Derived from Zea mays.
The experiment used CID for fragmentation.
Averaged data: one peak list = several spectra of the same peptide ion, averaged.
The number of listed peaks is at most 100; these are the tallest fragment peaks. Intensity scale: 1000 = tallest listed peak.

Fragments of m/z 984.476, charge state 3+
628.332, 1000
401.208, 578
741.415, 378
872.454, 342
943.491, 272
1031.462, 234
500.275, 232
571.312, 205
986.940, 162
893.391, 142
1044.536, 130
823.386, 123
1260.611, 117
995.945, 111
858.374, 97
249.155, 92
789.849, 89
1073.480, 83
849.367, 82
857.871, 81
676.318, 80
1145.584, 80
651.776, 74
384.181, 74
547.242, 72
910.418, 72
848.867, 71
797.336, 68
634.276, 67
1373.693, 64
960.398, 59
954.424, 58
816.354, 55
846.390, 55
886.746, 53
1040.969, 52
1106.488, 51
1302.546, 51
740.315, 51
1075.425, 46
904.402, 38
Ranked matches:
#1 YIPSNTFSYYDQVLDTTAMLGAVPER (confident)
Elemental formula: C133H199N31O43S; Bonds covered: 15 of 25
Ions assigned:
401.21,y3
500.28,y4
571.31,y5
628.33,y6
741.42,y7
872.45,y8
943.49,y9
1044.54,y10
1145.58,y11
1260.61,y12
1373.69,y13
676.32,b6
823.39,b7
910.42,b8
1073.48,b9
384.18,y3-NH3
893.39,b8-NH3
249.16,a2
547.24,int(PSNTF)
634.28,int(PSNTFS)